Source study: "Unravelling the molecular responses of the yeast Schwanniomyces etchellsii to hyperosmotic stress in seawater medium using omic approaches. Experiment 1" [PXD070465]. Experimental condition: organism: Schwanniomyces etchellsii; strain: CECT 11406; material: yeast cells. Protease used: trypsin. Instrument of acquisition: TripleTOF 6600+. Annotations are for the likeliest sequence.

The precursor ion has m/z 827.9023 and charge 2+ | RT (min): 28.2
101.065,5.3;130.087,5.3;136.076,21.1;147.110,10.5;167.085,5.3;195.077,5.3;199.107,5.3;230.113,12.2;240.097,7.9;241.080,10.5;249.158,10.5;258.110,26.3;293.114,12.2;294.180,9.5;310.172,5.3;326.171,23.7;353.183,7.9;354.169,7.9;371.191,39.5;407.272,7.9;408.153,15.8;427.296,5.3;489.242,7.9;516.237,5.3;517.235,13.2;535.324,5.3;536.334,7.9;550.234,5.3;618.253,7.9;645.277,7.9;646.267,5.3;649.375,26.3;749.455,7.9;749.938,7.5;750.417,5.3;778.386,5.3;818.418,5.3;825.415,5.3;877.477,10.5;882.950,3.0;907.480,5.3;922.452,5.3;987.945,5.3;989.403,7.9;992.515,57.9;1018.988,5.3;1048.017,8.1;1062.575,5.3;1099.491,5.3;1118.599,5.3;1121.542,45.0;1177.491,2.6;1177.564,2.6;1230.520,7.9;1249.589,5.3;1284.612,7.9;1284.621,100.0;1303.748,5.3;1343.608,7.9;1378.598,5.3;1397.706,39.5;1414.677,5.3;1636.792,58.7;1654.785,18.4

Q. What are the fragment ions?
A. 147.110 y1 | 294.180 y2 | 407.272 y3 | 535.324 y4 | 649.375 y5 | 877.477 y7 | 992.515 y8 | 1121.542 y9 | 1284.612 y10 | 1397.706 y11 | 258.110 b2 | 371.191 b3 | 130.087 y1-NH3 | 240.097 b2-H2O | 241.080 b2-NH3 | 353.183 b3-H2O | 354.169 b3-NH3 | 516.237 b4-H2O | 517.235 b4-NH3 | 645.277 b5-H2O | 646.267 b5-NH3 | 989.403 b8-NH3 | 1230.520 b10-H2O | 1343.608 b11-H2O | 230.113 a2 | 293.114 YE internal | 136.076 imm(Y)

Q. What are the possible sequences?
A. {"QEIYEDEVNQLFK": 0.99}